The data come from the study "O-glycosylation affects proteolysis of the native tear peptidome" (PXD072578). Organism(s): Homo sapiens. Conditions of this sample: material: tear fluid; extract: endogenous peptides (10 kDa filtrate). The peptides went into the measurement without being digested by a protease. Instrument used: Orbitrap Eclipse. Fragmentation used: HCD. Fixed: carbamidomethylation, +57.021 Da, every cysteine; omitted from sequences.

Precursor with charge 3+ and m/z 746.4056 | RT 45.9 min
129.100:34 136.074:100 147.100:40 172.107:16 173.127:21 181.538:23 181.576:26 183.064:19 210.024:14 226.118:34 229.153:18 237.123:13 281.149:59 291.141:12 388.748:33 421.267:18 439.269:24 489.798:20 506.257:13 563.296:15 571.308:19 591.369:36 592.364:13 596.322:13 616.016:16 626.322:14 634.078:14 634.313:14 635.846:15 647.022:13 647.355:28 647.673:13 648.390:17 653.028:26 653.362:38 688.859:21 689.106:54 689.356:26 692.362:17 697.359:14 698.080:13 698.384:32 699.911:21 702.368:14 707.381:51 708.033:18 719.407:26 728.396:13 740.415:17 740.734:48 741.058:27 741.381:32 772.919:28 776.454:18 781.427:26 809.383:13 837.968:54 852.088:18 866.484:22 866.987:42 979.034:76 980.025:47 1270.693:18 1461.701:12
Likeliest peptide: LARLHGKTTYEKYLGPQYV (very high, 99%)
Mods: none; Error: -2.4 ppm; Intensity explained: 40%; Cleavages seen: 10 of 18; Source protein: Lactotransferrin (LTF, P02788); Residues: 669-687; Taxon: Homo sapiens; Precursor neutral mass: 2236.195 Da; Order taken from the database: L1-H5, Y10-E11, K12-Y13, P16-Q17, Y18-V19
Annotated peaks:
129.100 34 n/a
136.074 100 Y immonium
147.100 40 n/a
172.107 16 n/a
173.127 21 n/a
181.538 23 n/a
181.576 26 n/a
183.064 19 n/a
210.024 14 n/a
226.118 34 n/a
229.153 18 n/a
237.123 13 n/a
281.149 59 y2
291.141 12 n/a
388.748 33 b7²⁺
421.267 18 n/a
439.269 24 b8²⁺
489.798 20 b9²⁺
506.257 13 y4
563.296 15 n/a
571.308 19 n/a
591.369 36 b5
592.364 13 n/a
596.322 13 n/a
616.016 16 n/a
626.322 14 n/a
634.078 14 n/a
634.313 14 n/a
635.846 15 b11²⁺
647.022 13 n/a
647.355 28 n/a
647.673 13 n/a
648.390 17 b6
653.028 26 n/a
653.362 38 n/a
688.859 21 n/a
689.106 54 n/a
689.356 26 n/a
692.362 17 n/a
697.359 14 n/a
698.080 13 n/a
698.384 32 n/a
699.911 21 n/a
702.368 14 n/a
707.381 51 n/a
708.033 18 n/a
719.407 26 n/a
728.396 13 n/a
740.415 17 prec-H2O³⁺
740.734 48 prec-NH3³⁺
741.058 27 n/a
741.381 32 n/a
772.919 28 b13-NH3²⁺
776.454 18 n/a
781.427 26 b13²⁺
809.383 13 n/a
837.968 54 b14²⁺
852.088 18 n/a
866.484 22 b15²⁺
866.987 42 b15²⁺ iso1
979.034 76 b17²⁺
980.025 47 n/a
1270.693 18 b11
1461.701 12 y12